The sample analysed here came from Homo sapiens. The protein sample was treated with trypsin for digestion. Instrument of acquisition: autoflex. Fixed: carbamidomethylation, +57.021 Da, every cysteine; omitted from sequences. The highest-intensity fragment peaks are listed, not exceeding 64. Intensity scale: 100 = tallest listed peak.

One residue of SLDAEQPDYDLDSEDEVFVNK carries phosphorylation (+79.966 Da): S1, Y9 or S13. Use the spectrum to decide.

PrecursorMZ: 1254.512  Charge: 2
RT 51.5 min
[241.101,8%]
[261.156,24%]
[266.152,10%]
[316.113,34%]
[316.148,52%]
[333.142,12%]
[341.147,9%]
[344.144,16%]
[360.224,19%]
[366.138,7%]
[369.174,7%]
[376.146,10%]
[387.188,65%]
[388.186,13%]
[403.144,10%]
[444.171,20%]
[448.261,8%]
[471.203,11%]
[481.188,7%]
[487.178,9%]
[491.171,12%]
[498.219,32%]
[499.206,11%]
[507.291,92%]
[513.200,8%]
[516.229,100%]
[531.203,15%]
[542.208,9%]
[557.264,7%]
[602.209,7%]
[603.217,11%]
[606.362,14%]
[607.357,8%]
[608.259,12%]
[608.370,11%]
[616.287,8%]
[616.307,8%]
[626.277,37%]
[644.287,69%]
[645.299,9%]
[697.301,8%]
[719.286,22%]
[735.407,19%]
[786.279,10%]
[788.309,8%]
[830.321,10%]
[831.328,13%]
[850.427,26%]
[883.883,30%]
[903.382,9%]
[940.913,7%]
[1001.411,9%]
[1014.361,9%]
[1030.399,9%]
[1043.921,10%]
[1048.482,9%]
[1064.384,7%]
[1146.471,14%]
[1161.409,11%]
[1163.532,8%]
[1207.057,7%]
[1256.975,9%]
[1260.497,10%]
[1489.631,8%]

Compatible with y(9) at 1146.471 and y(12) at 1489.631: S13. Not compatible: Y9. b(4) at 387.188, b(5) at 516.229 and b(6) at 644.287: consistent with S13, not with S1. S13 bears the modification, and the peptide is SLDAEQPDYDLDS(+79.97)EDEVFVNK.

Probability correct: 99%
Peak annotations: {"b(5)": 516.229, "y(4)": 507.291, "b(6)": 644.287, "b(4)": 387.188, "b(3)": 316.148, "b(6)-18": 626.277, "int. DAE": 316.113, "b(5)-18": 498.219, "y(15)-98(2+)": 883.883, "y(7)": 850.427, "y(2)": 261.156, "int. PDYDLD": 719.286, "int. DAEQ": 444.171, "y(6)": 735.407, "y(3)": 360.224, "int. DLD": 344.144, "y(5)": 606.362, "y(9)": 1146.471, "y(9)-98": 1048.482, "int. QPD": 341.147, "b(9)-18": 1001.411, "y(10)-98": 1163.532, "y(12)": 1489.631, "b(4)-18": 369.174}